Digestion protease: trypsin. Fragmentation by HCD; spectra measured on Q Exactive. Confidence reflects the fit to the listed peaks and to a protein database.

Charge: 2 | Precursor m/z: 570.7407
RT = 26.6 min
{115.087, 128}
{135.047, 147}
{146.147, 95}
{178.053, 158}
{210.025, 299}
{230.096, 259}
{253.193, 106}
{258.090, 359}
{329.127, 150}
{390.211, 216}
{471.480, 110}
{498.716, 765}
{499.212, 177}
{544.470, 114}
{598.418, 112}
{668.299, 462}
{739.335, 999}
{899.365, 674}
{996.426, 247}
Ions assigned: 390.21 = y3+ +QSR, 668.30 = y5+ +YD, 739.34 = y6+ +A, 899.37 = y7+ +C[Carbamidomethyl], 996.43 = y8+ +P, 498.72 = y8++, 230.10 = internal PC[Carbamidomethyl]-CO, 258.09 = internal PC[Carbamidomethyl], 329.13 = internal PC[Carbamidomethyl]A
Interpretation: GSPC[Carbamidomethyl]AYDQSR, 99%
Modified residues: carbamidomethylation on C4
Calculated mass: 1139.4666 Da
Share of listed intensity explained: 74%
Bonds covered: 5 of 9